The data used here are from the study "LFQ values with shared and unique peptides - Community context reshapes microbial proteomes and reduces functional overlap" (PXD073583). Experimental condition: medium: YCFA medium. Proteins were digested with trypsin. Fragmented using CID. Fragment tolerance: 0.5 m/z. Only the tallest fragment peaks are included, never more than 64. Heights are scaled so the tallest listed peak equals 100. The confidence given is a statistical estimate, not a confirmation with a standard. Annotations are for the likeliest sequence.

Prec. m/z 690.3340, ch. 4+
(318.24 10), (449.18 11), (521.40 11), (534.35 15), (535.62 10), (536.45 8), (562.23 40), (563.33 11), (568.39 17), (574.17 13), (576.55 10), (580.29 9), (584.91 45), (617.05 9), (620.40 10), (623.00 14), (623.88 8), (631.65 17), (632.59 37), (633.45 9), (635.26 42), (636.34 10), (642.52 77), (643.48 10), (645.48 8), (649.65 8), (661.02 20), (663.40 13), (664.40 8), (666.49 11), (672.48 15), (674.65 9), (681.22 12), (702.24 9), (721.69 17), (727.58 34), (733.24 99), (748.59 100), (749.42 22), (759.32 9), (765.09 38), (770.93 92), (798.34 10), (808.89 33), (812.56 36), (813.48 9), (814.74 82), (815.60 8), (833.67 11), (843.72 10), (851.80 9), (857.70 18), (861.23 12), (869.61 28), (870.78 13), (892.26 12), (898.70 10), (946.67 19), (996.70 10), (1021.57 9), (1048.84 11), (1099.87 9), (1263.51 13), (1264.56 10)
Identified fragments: 635.26: y5, 584.91: y9^2, 642.52: y10^2, 748.59: y12^2, 812.56: y13^2, 1048.84: y17^2, 733.24: y18^3, 770.93: y19^3, 814.74: y20^3, 318.24: b3, 449.18: b4, 562.23: b5, 663.40: b6, 1263.51: b11, 632.59: b11^2, 534.35: a5, 869.61: y14^2 or b15^2, 1021.57: y8 or b9, 563.33: b5 13C, 636.34: y5 13C, 1264.56: b11 13C
Peptide matches: {"FGIMITDDQNQIVDFEEKPEHPR": "99%"}
PTMs: none | Formula: C121H184N32O40S | Protein's organism: Butyrivibrio fibrisolvens | Measured neutral mass: 2757.307 Da | Order taken from the database: F1-I3, D7-N10, I12-V13, F15-K18, P19-R23